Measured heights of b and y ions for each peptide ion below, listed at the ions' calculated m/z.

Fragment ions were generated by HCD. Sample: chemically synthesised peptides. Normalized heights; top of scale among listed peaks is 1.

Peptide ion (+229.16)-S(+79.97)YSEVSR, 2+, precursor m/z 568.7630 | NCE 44
  175.119:1.00 [y1+]
  262.151:0.20 [y2+]
  361.219:0.42 [y3+]
  397.169:0.12 [b1+]
  490.262:0.09 [y4+]
  577.294:0.21 [y5+]
  647.264:0.02 [b3+]
  740.357:0.16 [y6+]
  776.307:0.06 [b4+]

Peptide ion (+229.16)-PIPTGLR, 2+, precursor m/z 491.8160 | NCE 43
  175.119:0.84 [y1+]
  288.203:0.04 [y2+]
  327.223:0.08 [b1+]
  345.224:0.09 [y3+]
  440.307:1.00 [b2+]
  446.272:0.04 [y4+]
  537.360:0.01 [b3+]
  543.325:0.44 [y5+]
  638.407:0.13 [b4+]
  656.409:0.08 [y6+]
  695.429:0.22 [b5+]

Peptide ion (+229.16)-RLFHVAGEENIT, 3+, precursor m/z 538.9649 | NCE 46
  120.066:0.13 [y1+]
  193.639:0.02 [b1++]
  233.150:0.02 [y2+]
  323.716:0.04 [b3++]
  386.271:0.07 [b1+]
  392.245:1.00 [b4++]
  441.779:0.41 [b5++]
  477.298:0.31 [b6++]
  499.355:0.03 [b2+]
  505.809:0.34 [b7++]
  570.330:0.40 [b8++]
  634.851:0.11 [b9++]
  646.424:0.11 [b3+]
  691.873:0.07 [b10++]
  783.483:0.19 [b4+]
  882.551:0.02 [b5+]
  953.588:0.02 [b6+]

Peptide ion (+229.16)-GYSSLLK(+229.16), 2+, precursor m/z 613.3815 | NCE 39
  287.192:0.02 [b1+]
  376.276:1.00 [y1+]
  489.360:0.40 [y2+]
  537.287:0.31 [b3+]
  602.444:0.18 [y3+]
  624.319:0.50 [b4+]
  689.476:0.22 [y4+]
  737.403:0.37 [b5+]
  850.487:0.26 [b6+]

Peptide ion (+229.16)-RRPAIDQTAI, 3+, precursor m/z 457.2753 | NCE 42
  132.102:0.22 [y1+]
  203.139:0.06 [y2+]
  271.690:0.02 [b2++]
  355.735:0.05 [b4++]
  386.271:0.02 [b1+]
  412.277:0.08 [b5++]
  469.790:1.00 [b6++]
  533.820:0.15 [b7++]
  542.372:0.01 [b2+]
  584.343:0.03 [b8++]

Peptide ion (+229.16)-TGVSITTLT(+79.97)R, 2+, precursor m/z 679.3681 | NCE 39
  175.119:1.00 [y1+]
  331.218:0.56 [b1+]
  388.239:0.40 [b2+]
  487.308:0.65 [b3+]
  574.340:0.91 [b4+]
  687.424:0.61 [b5+]
  788.472:0.48 [b6+]
  889.519:0.34 [b7+]
  1002.603:0.07 [b8+]

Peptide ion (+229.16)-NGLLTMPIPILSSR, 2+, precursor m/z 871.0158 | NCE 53
  175.119:0.34 [y1+]
  262.151:0.08 [y2+]
  344.213:0.66 [b1+]
  349.183:0.07 [y3+]
  393.248:0.04 [y7++]
  401.235:1.00 [b2+]
  462.267:0.07 [y4+]
  514.319:0.76 [b3+]
  627.403:0.49 [b4+]
  672.404:0.09 [y6+]
  728.450:0.36 [b5+]
  859.491:0.10 [b6+]
  882.541:0.04 [y8+]

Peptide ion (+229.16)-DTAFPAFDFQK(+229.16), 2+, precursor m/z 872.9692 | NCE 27
  345.197:0.35 [b1+]
  376.276:0.29 [y1+]
  446.245:0.21 [b2+]
  504.334:0.11 [y2+]
  517.282:0.54 [b3+]
  541.298:0.06 [y7++]
  614.832:0.04 [y8++]
  651.403:0.59 [y3+]
  664.350:1.00 [b4+]
  761.403:0.03 [b5+]
  766.430:0.09 [y4+]
  832.440:0.07 [b6+]
  913.498:0.06 [y5+]
  979.509:0.04 [b7+]
  984.535:0.03 [y6+]
  1081.588:0.45 [y7+]
  1094.536:0.17 [b8+]
  1228.656:0.08 [y8+]
  1241.604:0.02 [b9+]
  1299.693:0.04 [y9+]
  1369.663:0.02 [b10+]
  1400.741:0.03 [y10+]

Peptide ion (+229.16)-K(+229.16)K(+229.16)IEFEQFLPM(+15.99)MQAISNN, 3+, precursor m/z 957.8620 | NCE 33
  133.061:0.03 [y1+]
  247.104:0.04 [y2+]
  334.136:0.06 [y3+]
  447.220:0.02 [y4+]
  529.389:0.01 [b3++]
  587.428:0.02 [b1+]
  593.910:0.03 [b4++]
  667.444:0.02 [b5++]
  731.965:0.06 [b6++]
  795.995:0.20 [b7++]
  869.529:0.48 [b8++]
  926.071:1.00 [b9++]
  974.597:0.02 [b10++]
  1048.115:0.10 [b11++]
  1113.635:0.05 [b12++]
  1177.665:0.05 [b13++]
  1213.183:0.05 [b14++]
  1269.725:0.01 [b15++]
  1851.135:0.02 [b9+]

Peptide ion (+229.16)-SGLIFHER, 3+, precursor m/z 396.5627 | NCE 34
  175.119:0.24 [y1+]
  221.114:0.27 [y3++]
  294.648:0.10 [y4++]
  304.162:0.19 [y2+]
  317.202:0.04 [b1+]
  351.190:0.01 [y5++]
  374.224:0.54 [b2+]
  441.220:0.45 [y3+]
  487.308:1.00 [b3+]
  588.289:0.44 [y4+]
  600.392:0.21 [b4+]
  701.373:0.05 [y5+]
  747.460:0.02 [b5+]

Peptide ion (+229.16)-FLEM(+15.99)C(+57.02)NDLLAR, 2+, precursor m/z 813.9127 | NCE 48
  175.119:1.00 [y1+]
  246.156:0.18 [y2+]
  359.240:0.12 [y3+]
  377.239:1.00 [b1+]
  472.324:0.76 [y4+]
  490.323:0.49 [b2+]
  587.351:0.05 [y5+]
  619.365:0.53 [b3+]
  701.394:0.13 [y6+]
  766.401:0.02 [b4+]
  861.425:0.04 [y7+]

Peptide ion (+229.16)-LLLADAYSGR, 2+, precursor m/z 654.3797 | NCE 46
  175.119:0.49 [y1+]
  232.140:0.15 [y2+]
  319.172:0.13 [y3+]
  343.254:0.91 [b1+]
  456.338:0.67 [b2+]
  482.236:0.09 [y4+]
  553.273:1.00 [y5+]
  569.422:0.37 [b3+]
  640.460:0.15 [b4+]
  668.300:0.07 [y6+]
  739.337:0.07 [y7+]
  755.486:0.72 [b5+]
  826.524:0.11 [b6+]
  852.421:0.08 [y8+]
  965.505:0.07 [y9+]

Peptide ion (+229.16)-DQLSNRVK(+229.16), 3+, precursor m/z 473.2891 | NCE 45
  316.226:0.04 [y3++]
  345.197:0.86 [b1+]
  373.248:0.05 [y4++]
  376.276:1.00 [y1+]
  416.764:0.07 [y5++]
  472.262:0.23 [b6++]
  473.256:0.75 [b2+]
  475.344:0.52 [y2+]
  521.796:0.03 [b7++]
  537.335:0.50 [y7++]
  586.340:0.35 [b3+]
  673.372:0.17 [b4+]
  787.415:0.12 [b5+]
  832.520:0.02 [y5+]
  945.604:0.03 [y6+]

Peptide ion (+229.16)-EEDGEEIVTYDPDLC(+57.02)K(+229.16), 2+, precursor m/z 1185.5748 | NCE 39
  359.213:0.22 [b1+]
  376.276:0.30 [y1+]
  488.255:0.15 [b2+]
  536.306:0.28 [y2+]
  603.282:0.60 [b3+]
  649.390:0.50 [y3+]
  660.304:0.10 [b4+]
  764.417:0.05 [y4+]
  789.346:0.27 [b5+]
  861.470:1.00 [y5+]
  918.389:0.60 [b6+]
  976.497:0.07 [y6+]
  1031.473:0.28 [b7+]
  1130.542:0.16 [b8+]
  1139.560:0.04 [y7+]
  1231.589:0.04 [b9+]
  1240.608:0.05 [y8+]
  1339.677:0.03 [y9+]
  1509.679:0.07 [b11+]